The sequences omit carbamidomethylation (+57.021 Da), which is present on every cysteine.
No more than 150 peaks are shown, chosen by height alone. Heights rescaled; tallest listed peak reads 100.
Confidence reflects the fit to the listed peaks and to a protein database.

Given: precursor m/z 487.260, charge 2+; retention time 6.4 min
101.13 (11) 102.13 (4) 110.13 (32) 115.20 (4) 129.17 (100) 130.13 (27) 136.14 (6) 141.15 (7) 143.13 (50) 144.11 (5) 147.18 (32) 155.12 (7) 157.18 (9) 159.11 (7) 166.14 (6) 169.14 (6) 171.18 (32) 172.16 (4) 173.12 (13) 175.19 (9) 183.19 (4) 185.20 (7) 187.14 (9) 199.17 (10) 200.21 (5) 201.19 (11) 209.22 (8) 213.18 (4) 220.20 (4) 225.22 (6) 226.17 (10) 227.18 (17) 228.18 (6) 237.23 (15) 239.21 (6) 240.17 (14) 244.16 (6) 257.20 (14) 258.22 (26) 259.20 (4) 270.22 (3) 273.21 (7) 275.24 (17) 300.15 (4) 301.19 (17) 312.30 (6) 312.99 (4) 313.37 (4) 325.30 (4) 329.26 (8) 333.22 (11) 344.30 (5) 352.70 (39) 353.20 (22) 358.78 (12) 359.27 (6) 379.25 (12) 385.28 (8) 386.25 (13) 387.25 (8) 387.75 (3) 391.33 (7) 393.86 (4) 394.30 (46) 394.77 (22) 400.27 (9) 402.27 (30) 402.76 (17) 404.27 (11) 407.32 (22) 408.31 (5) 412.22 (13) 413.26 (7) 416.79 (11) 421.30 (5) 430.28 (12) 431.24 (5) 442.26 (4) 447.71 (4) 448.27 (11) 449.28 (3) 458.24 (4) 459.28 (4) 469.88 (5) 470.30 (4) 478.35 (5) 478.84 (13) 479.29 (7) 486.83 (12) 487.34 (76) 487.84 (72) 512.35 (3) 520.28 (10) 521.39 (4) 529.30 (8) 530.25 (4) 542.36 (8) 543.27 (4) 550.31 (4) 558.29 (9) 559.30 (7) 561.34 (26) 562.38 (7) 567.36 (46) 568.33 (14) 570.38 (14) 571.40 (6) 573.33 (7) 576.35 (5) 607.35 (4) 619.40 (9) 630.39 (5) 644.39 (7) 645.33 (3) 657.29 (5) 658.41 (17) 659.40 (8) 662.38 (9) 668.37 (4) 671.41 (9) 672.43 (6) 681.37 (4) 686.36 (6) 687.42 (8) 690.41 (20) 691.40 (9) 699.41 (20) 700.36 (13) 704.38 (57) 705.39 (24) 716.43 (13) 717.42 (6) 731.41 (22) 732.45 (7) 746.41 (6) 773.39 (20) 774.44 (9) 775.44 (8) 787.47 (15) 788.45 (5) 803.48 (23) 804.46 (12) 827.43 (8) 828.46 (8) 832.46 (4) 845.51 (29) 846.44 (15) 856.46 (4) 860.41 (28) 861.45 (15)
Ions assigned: 147.18 y1, 275.24 y2, 404.27 y3, 567.36 y4, 704.38 y5, 352.70 y5^2, 803.48 y6, 402.27 y6^2, 171.18 b2, 270.22 b3, 407.32 b4, 570.38 b5, 699.41 b6, 827.43 b7, 129.17 y1-H2O, 257.20 y2-H2O, 258.22 y2-NH3, 386.25 y3-H2O, 550.31 y4-NH3, 686.36 y5-H2O, 687.42 y5-NH3, 681.37 b6-H2O, 143.13 a2, 110.13 imm H, 136.14 imm Y, 408.31 b4 iso1, 568.33 y4 iso1, 571.40 b5 iso1, 705.39 y5 iso1, 804.46 y6 iso1
Candidate: GLVHYEQK (high, 99%)
PTMs: none; Calculated monoisotopic mass: 972.5029 Da; Matched intensity: 36%; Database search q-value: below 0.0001; Precursor neutral mass: 972.505 Da; Order not shown by the fragments: G1-L2

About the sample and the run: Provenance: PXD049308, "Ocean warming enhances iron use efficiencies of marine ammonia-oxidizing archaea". Material from Nitrosopumilus maritimus SCM1 was analysed. Conditions of this sample: strain: SCM1; material: whole cells; medium: trace metal clean medium with 1 mM ammonia. Digestion was done with trypsin. The mass spectrometer used for acquisition was Orbitrap Fusion. Fragment masses are of low resolution, good to about 0.5 m/z.